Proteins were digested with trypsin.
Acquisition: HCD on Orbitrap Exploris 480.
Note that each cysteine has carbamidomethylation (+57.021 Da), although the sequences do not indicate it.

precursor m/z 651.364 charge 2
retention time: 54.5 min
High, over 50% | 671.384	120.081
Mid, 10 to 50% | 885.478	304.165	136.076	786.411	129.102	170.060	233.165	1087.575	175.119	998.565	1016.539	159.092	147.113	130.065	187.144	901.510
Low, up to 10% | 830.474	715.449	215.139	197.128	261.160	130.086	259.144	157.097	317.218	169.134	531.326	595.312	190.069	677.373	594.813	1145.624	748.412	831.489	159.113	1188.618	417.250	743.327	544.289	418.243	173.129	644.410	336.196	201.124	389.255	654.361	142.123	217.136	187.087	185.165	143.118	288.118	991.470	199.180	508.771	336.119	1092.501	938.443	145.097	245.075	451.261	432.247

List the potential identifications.
GVFIVDPQGTIR
Confidence in the match: 99%

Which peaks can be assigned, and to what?
175.119	y1
389.255	y3
671.384	y6
336.196	y6++
786.411	y7
885.478	y8
998.565	y9
1145.624	y10
157.097	b2
304.165	b3
417.250	b4
654.361	y6-NH3
129.102	a2
187.144	internal TI-CO
197.128	internal TI-H2O
215.139	internal TI
233.165	internal FI-CO
261.160	internal FI
120.081	immonium F

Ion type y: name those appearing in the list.
y1, y3, y6, y7, y8, y9 and y10.